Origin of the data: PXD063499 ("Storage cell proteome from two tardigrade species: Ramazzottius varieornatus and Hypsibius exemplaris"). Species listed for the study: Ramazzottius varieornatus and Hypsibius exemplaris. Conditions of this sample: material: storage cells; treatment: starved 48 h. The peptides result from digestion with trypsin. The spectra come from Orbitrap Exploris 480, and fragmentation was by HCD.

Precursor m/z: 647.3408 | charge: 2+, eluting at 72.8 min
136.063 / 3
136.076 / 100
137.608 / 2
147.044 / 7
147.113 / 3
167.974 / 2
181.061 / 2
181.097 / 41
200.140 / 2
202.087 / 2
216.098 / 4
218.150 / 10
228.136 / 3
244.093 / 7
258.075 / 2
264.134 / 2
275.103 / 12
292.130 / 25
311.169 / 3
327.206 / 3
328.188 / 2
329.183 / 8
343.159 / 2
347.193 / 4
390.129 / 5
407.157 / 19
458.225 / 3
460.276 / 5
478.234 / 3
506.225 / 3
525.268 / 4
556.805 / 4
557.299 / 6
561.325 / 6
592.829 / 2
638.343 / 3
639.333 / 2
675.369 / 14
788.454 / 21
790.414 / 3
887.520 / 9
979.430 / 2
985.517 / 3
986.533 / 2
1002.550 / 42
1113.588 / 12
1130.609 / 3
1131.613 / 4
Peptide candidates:
1. YQDVINTLEAK - 99%
Formula: C57H92N14O20
Precursor error: +4.5 ppm
Share of listed intensity explained: 80%
Cleavages seen: 10 of 10
Protein: Large ribosomal subunit protein uL13 (BV898_15470, A0A9X6NCW1)
Residues: 150-160
Organism: Hypsibius exemplaris
Order not fixed by the main ion series: none
Annotation: 147.11 = y1+, 218.15 = y2+, 347.19 = y3+, 460.28 = y4+, 561.33 = y5+, 675.37 = y6+, 788.45 = y7+, 887.52 = y8+, 1002.55 = y9+, 1130.61 = y10+, 292.13 = b2+, 407.16 = b3+, 506.23 = b4+, 200.14 = y2-H2O+, 329.18 = y3-H2O+, 985.52 = y9-NH3+, 1113.59 = y10-NH3+, 556.81 = y10-H2O++, 557.30 = y10-NH3++, 275.10 = b2-NH3+, 390.13 = b3-NH3+, 264.13 = a2+, 478.23 = a4+, 216.10 = int(NT), 228.14 = int(IN), 244.09 = int(QD), 327.21 = int(VIN), 328.19 = int(DVI), 343.16 = int(QDV), 458.23 = int(NTLE), 136.08 = imm Y